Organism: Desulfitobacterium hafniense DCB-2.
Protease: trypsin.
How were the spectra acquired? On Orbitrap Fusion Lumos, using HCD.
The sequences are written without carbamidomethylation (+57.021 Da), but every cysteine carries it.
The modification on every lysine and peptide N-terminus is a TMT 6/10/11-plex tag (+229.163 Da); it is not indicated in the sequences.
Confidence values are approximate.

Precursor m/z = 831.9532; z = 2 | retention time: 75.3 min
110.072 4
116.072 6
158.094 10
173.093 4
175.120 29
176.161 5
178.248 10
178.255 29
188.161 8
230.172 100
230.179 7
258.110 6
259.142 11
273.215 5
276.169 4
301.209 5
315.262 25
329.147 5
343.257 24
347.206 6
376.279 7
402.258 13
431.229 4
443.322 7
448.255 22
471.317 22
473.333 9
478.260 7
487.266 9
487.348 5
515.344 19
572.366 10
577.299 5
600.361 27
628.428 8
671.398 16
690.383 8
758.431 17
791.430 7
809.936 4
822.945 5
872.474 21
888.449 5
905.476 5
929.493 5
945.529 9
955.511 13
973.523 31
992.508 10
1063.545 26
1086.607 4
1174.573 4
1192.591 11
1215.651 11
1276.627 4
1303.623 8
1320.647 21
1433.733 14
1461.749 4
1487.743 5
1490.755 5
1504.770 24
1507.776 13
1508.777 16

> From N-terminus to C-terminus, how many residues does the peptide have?
Number of residues: 13.

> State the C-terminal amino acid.
Arginine, i.e. R.

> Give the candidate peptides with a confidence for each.
LQEASNTIETATR
Confidence: 0.99

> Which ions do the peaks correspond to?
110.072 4 n/a
116.072 6 n/a
158.094 10 y1-17
173.093 4 internal-TA
175.120 29 y1
176.161 5 n/a
178.248 10 n/a
178.255 29 n/a
188.161 8 n/a
230.172 100 whole tag
230.179 7 n/a
258.110 6 internal-QE
259.142 11 y2-17
273.215 5 n/a
276.169 4 y2
301.209 5 n/a
315.262 25 a1
329.147 5 internal-QEA
343.257 24 b1
347.206 6 y3
376.279 7 n/a
402.258 13 n/a
431.229 4 y4-17
443.322 7 a2
448.255 22 y4
471.317 22 b2
473.333 9 n/a
478.260 7 n/a
487.266 9 n/a
487.348 5 n/a
515.344 19 n/a
572.366 10 a3
577.299 5 y5
600.361 27 b3
628.428 8 n/a
671.398 16 b4
690.383 8 y6
758.431 17 b5
791.430 7 y7
809.936 4 n/a
822.945 5 p-18(2+)
872.474 21 b6
888.449 5 y8-17
905.476 5 y8
929.493 5 n/a
945.529 9 a7
955.511 13 b7-18
973.523 31 b7
992.508 10 y9
1063.545 26 y10
1086.607 4 b8
1174.573 4 y11-18
1192.591 11 y11
1215.651 11 b9
1276.627 4 n/a
1303.623 8 y12-17
1320.647 21 y12
1433.733 14 n/a
1461.749 4 n/a
1487.743 5 n/a
1490.755 5 n/a
1504.770 24 n/a
1507.776 13 n/a
1508.777 16 n/a

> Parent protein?
Recombinase RmuC (Dhaf_3231, B8G1J7), residues 407 to 419.